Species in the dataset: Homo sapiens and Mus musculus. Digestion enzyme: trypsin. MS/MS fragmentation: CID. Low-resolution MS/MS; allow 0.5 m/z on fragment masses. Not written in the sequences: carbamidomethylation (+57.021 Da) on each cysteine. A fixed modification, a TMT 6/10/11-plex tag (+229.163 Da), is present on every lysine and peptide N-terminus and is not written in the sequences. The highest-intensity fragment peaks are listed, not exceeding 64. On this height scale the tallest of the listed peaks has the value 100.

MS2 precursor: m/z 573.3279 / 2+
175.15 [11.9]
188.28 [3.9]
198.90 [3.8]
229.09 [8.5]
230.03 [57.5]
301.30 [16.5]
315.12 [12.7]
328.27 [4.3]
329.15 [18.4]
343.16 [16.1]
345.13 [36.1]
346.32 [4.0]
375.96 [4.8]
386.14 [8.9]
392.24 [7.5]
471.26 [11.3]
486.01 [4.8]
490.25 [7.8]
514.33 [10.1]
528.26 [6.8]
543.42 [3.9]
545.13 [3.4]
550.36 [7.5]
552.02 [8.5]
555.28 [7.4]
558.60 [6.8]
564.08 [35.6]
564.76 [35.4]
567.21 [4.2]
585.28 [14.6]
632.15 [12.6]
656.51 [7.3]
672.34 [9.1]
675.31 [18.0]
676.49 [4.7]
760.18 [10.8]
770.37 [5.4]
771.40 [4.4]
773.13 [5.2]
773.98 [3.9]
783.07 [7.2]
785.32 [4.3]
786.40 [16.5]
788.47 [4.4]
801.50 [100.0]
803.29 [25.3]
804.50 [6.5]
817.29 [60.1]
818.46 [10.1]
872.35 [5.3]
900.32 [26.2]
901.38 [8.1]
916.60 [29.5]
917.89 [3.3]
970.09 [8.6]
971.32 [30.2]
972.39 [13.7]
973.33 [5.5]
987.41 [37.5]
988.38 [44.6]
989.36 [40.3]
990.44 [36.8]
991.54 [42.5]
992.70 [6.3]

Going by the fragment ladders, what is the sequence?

With m/z 573.3279 and charge 2+, the precursor has a neutral mass of 1144.641 Da.

y series, read from the C-terminus, beginning at water plus a proton (19.018):
y1 175.15: +156.13 = R
y3 345.13: +169.98 = a gap that may be A + V, or G + L/I (this step gives no order)
y 632.15: +287.02 = a gap that may be M + R, or T + W (this step gives no order)
y 760.18: +128.03 = Q
y 817.29: +57.11 = G
Between the last y ion and the whole peptide (MH+): 328.36 = V with the terminal +229.16

Series: b; read from: N-terminus; start: a proton (1.007):
b1 329.15: +328.14 = V with the terminal +229.16
b2 386.14: +56.99 = G
b3 514.33: +128.19 = Q
b4 585.28: +70.95 = A
b5 672.34: +87.06 = S
b6 801.50: +129.16 = E
b7 900.32: +98.82 = V
b8 971.32: +71.00 = A
Mass difference, last b ion to MH+ minus H2O: 156.32 = R

The spectrum matches VGQASEVAR, whose calculated mass is 1144.640 Da.

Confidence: 99%
Ion assignments:
ion	m/z
b6	801.50
y8	817.29
y3	345.13
parent-H2O++	564.08
b8	971.32
b7	900.32
b1	329.15
a1	301.30
b4	585.28
b8 M+1	972.39
y6	632.15
y1	175.15
y7	760.18
b3	514.33
y8 M+1	818.46
b5	672.34
b2	386.14
b7 M+1	901.38
b4-H2O	567.21